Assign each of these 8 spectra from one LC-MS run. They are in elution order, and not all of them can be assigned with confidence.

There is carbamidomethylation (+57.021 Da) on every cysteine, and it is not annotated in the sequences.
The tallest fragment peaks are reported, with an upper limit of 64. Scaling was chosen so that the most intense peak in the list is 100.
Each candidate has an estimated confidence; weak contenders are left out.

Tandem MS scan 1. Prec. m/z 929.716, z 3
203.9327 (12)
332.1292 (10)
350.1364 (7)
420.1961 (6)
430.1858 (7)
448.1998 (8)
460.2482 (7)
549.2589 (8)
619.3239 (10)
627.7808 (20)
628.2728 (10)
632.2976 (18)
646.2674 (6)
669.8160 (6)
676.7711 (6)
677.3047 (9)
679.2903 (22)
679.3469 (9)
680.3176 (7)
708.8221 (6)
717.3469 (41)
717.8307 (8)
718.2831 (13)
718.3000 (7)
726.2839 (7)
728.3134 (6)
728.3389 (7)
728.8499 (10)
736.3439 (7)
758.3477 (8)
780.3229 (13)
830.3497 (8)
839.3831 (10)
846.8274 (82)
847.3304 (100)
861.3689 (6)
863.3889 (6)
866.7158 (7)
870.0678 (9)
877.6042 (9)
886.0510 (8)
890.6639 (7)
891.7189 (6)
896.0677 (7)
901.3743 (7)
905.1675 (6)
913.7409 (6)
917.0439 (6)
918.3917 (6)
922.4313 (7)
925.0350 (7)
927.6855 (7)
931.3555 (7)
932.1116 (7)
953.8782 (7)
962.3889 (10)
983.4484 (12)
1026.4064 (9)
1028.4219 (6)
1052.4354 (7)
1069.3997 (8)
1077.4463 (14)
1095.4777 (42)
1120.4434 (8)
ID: SSSSVTTSETQPCT(ph)PSSSDYSDLQR
Certainty: 85%
Could also be: another sequence or form, probability 15%
Neutral mass: 2786.126 Da
Order not shown by the fragments: S1-V5, T7-Q11, P12-C13, P15-S17, S18-R25
Peak identities:
y14++ isotope	847.3304
y14++	846.8274
b11	1095.4777
y11++	627.7808
b7-H2O	632.2976
y12++	718.2831
y8	983.4484
b5	448.1998
b6	549.2589
b5-H2O	430.1858

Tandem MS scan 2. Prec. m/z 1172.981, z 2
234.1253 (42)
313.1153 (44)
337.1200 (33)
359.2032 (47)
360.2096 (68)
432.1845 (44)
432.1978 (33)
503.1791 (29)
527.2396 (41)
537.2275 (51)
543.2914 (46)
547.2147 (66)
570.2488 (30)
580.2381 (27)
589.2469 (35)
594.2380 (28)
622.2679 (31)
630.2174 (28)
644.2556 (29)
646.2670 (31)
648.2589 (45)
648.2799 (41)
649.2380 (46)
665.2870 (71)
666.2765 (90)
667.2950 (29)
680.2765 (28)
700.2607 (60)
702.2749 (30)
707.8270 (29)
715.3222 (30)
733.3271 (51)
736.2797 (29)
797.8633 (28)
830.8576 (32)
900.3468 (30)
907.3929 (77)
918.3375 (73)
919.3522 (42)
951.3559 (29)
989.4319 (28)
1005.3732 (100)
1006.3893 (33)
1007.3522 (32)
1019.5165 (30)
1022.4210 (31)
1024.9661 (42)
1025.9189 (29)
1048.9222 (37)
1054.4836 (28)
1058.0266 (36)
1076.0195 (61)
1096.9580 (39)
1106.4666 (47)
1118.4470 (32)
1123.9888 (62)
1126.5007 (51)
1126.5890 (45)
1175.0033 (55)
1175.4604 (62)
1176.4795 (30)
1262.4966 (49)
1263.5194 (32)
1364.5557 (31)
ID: SQSFNTDTTTSGISSMSSS(ph)PSR
Certainty: 80%
Could also be: SQSFNTDTTTSGISSMSS(ph)SPSR, probability 5%; another sequence or form, probability 15%
Same sequence; the site is what is uncertain.
Neutral mass: 2343.947 Da
Peak identities (first sequence):
y9	1005.3732
y9-H3PO4	907.3929
y8	918.3375
b6	665.2870
b5-NH3	547.2147
precursor-H3PO4++	1123.9888
y11	1175.4604
y6	700.2607
y7-H3PO4	733.3271
y12	1262.4966
y3	359.2032
b6-NH3	648.2589
b4-H2O	432.1845
y10	1118.4470

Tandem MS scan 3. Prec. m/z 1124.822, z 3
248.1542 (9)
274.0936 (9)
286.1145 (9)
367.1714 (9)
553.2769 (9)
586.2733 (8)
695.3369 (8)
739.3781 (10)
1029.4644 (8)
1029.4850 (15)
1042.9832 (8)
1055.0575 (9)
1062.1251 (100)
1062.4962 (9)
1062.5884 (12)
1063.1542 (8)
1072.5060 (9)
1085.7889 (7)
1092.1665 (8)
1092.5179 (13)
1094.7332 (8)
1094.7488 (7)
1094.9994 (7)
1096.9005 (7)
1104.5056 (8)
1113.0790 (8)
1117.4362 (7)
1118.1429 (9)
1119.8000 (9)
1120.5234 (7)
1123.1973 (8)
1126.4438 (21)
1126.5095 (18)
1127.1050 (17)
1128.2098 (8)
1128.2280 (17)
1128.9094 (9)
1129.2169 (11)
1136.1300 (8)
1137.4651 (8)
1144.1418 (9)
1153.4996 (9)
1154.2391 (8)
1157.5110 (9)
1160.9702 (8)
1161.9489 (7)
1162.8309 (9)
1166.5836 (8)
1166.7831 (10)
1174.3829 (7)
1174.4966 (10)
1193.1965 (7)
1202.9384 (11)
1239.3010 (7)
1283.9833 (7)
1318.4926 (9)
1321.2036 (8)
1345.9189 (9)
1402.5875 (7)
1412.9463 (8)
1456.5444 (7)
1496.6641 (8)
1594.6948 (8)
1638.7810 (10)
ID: GMPPGLQGQSVSSGSSEIKSDDEGDENLQDT(ph)K
Certainty: 30%
Could also be: GMPPGLQGQSVSSGSSEIKS(ph)DDEGDENLQDTK, probability 10%; another sequence or form, probability 60%
Same sequence; the site is what is uncertain.
Neutral mass: 3371.444 Da
Peak identities (first sequence):
y30+++	1062.1251
b24-NH3++	1157.5110
y4++	286.1145
b6	553.2769
y21++	1160.9702
precursor-H3PO4+++	1092.1665
y20++	1117.4362

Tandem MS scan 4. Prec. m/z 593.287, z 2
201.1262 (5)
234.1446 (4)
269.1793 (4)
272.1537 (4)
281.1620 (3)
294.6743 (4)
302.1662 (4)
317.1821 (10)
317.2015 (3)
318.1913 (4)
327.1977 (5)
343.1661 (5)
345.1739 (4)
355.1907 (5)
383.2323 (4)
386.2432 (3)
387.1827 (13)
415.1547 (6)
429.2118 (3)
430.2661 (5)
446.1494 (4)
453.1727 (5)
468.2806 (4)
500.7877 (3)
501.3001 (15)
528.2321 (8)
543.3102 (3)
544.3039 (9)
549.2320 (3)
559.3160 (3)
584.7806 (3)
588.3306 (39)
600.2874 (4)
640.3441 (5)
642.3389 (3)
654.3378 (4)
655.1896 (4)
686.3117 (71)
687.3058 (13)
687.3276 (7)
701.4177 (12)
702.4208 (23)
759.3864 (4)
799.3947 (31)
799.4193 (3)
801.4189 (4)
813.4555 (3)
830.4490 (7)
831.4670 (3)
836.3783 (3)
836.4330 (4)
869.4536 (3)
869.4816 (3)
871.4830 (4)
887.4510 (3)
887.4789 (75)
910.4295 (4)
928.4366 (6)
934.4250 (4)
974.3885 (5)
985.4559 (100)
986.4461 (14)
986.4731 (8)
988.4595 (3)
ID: SLGEISALT(ph)SK
Certainty: 85%
Could also be: SLGEISALTS(ph)K, probability 15%
Same sequence; the site is what is uncertain.
Neutral mass: 1184.559 Da
Order not shown by the fragments: S1-L2, S6-L8, S10-K11
Peak identities (first sequence):
y9	985.4559
y9-H3PO4	887.4789
y6	686.3117
y6-H3PO4	588.3306
y7	799.3947
y5-H3PO4	501.3001
b4	387.1827
y7-H3PO4	701.4177
y3-H3PO4	317.1821
precursor-H3PO4++	544.3039
y8-H3PO4	830.4490
y8	928.4366
y3	415.1547
b2	201.1262
y4-H3PO4	430.2661
int(SALT(ph))	453.1727
y6-H3PO4++	294.6743
y2	234.1446
b9-H2O	934.4250
y8-H2O	910.4295
y10-H3PO4++	500.7877
precursor-NH3++	584.7806

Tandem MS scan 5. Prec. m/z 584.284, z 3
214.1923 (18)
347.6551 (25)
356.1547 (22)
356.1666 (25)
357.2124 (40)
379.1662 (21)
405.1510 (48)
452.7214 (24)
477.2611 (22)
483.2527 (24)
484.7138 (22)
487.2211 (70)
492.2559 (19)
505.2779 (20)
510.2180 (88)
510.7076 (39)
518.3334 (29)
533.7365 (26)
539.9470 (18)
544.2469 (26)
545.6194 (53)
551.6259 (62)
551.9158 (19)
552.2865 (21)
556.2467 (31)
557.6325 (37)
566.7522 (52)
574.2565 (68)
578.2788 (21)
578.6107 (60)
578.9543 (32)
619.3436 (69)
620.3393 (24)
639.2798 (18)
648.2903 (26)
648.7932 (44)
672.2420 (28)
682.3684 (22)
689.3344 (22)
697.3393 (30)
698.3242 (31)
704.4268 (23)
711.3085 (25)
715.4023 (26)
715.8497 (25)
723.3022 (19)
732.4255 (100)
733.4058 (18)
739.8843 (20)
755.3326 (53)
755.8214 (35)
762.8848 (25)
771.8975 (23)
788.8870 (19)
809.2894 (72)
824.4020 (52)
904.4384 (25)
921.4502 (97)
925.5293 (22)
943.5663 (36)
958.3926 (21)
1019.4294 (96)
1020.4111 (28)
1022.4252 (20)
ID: KIDVYLPLHSS(ph)QDR
Certainty: 90%
Could also be: KIDVYLPLHS(ph)SQDR, probability 10%
Same sequence; the site is what is uncertain.
Neutral mass: 1749.830 Da
Order not shown by the fragments: K1-I2, P7-L8, S10-D13
Peak identities (first sequence):
b6	732.4255
y8-H3PO4	921.4502
y8	1019.4294
y8++	510.2180
y6	809.2894
y4-H3PO4	487.2211
b5	619.3436
y5-H3PO4	574.2565
precursor-H3PO4+++	551.6259
precursor-NH3+++	578.6107
y12++	755.3326
y7-H3PO4	824.4020
y9++	566.7522
y6++	405.1510
b3	357.2124
y5	672.2420
b6-NH3	715.4023
y10++	648.2903
y6-H3PO4	711.3085
y6-H3PO4++	356.1666
y13-H3PO4++	762.8848
b12-H3PO4++	682.3684
b8-NH3	925.5293
precursor-H2O+++	578.2788
b13-H3PO4++	739.8843
b13++	788.8870
a2	214.1923
y10-H2O++	639.2798

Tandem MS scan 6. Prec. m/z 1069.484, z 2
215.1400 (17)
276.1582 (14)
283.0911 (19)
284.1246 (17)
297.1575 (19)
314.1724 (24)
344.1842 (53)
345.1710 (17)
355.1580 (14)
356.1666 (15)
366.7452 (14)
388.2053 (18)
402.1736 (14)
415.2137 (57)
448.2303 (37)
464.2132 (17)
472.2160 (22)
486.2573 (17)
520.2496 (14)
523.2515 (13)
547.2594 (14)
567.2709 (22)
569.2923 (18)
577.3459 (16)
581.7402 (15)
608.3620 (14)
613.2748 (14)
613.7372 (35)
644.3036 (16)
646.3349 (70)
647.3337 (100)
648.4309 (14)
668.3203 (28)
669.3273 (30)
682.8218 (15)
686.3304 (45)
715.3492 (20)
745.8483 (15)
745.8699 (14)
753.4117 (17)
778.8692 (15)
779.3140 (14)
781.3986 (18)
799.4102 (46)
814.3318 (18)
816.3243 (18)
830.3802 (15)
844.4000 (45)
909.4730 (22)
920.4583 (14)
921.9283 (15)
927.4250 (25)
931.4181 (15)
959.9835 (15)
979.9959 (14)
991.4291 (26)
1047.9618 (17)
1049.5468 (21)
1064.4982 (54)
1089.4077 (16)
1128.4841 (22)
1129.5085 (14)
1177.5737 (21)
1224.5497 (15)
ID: TIEAAEALLHM(ox)ES(ph)PTCLR
Certainty: 99%
Could also be: n/a
Neutral mass: 2136.953 Da
Order not shown by the fragments: T1-I2, E6-A7, M11-S13, P14-T15, C16-R18
Peak identities:
y5	646.3349
b4	415.2137
b3	344.1842
b8	799.4102
y7-H3PO4	844.4000
b7	686.3304
y3	448.2303
y9++	613.7372
b7-H2O	668.3203
y8-H3PO4	991.4291
int(IEA)	314.1724
y9-H3PO4	1128.4841
b10	1049.5468
y6-H3PO4	715.3492
b8-H2O	781.3986
b5	486.2573
b2	215.1400
y8	1089.4077
y9-CH4SO++	581.7402

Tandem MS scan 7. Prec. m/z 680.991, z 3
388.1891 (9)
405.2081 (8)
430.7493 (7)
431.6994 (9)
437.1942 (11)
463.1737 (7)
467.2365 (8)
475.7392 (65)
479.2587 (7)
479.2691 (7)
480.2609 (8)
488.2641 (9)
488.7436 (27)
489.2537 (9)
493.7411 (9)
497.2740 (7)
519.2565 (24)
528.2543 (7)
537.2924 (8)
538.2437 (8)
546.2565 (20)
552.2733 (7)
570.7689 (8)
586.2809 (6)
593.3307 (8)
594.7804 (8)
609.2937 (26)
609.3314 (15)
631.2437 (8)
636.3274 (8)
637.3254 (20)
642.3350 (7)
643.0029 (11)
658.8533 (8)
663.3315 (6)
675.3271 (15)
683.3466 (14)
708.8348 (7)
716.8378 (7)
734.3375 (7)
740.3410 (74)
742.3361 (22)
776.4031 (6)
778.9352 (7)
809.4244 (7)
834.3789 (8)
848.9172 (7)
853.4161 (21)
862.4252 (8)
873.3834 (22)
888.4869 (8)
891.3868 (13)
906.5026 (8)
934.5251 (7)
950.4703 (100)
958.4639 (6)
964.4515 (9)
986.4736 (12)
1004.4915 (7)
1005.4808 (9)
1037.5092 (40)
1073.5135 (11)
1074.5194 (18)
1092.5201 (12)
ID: LGGKPSS(ph)PSLSPLMGFGSNK
Certainty: 70%
Could also be: LGGKPS(ph)SPSLSPLMGFGSNK, probability 30%
Same sequence; the site is what is uncertain.
Neutral mass: 2039.951 Da
Peak identities (first sequence):
y9	950.4703
y7	740.3410
y9++	475.7392
y10	1037.5092
y6	609.2937
y10++	519.2565
y14-H2O++	742.3361
b9-H2O	873.3834
y8	853.4161
b11++	546.2565
precursor-NH3+++	675.3271
b7-H3PO4	609.3314
b9	891.3868
b10-H2O	986.4736
b9-H2O++	437.1942
b11-H2O	1073.5135
y4-NH3	388.1891
b10-H2O++	493.7411
y19++	964.4515
y16-H2O++	834.3789
b10-H3PO4	906.5026
y4	405.2081
b12++	594.7804
y9-NH3++	467.2365
b14++	716.8378
b10	1004.4915
b11-H3PO4++	497.2740
y5	552.2733
b13-H2O++	642.3350
b12-NH3++	586.2809

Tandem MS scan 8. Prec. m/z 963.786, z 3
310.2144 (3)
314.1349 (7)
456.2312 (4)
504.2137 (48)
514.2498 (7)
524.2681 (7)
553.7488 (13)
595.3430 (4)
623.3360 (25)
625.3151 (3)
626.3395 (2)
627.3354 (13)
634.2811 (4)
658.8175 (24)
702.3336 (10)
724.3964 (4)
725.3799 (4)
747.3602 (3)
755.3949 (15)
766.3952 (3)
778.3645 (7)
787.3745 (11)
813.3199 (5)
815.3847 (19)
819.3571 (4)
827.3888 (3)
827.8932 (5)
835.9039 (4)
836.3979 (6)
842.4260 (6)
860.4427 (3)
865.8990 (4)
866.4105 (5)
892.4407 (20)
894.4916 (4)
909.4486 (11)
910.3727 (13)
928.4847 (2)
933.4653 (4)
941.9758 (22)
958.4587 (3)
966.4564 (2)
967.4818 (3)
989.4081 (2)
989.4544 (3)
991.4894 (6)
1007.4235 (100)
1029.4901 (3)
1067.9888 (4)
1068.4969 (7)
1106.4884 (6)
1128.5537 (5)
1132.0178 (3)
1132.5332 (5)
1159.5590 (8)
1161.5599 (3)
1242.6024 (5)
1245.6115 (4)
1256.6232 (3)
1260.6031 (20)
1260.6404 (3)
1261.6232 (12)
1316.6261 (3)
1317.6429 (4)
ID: EAEALLQSM(ox)GLTPESPIVPPPMS(ph)PSSK
Certainty: 85%
Could also be: EAEALLQSM(ox)GLTPESPIVPPPMSPS(ph)SK, probability 10%; EAEALLQSM(ox)GLTPESPIVPPPMSPSS(ph)K, probability 5%
Same sequence; the site is what is uncertain.
Neutral mass: 2888.336 Da
Order not shown by the fragments: E1-L5, G10-L11, P13-E14, P16-I17, P21-K27
Peak identities (first sequence):
y9	1007.4235
y9++	504.2137
int(PESPIV)	623.3360
y12++	658.8175
b12	1260.6031
y15++	815.3847
b7	755.3949
y10++	553.7488
b6	627.3354
y8	910.3727
y9-H3PO4	909.4486
y13++	702.3336
b11	1159.5590
b5	514.2498
int(PES)	314.1349
y20++ isotope	1068.4969
int(PESPI)	524.2681
y10	1106.4884
b8	842.4260
y7	813.3199
b12-H2O	1242.6024
y16++	865.8990
y20++	1067.9888
b9	989.4544
y21++	1132.0178
y15-H3PO4++	766.3952
y12	1316.6261
y9-H2O	989.4081

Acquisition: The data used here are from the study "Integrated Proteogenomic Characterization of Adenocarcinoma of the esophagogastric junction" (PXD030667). The sample material stems from Homo sapiens. Proteins were proteolysed with trypsin. Run on autoflex.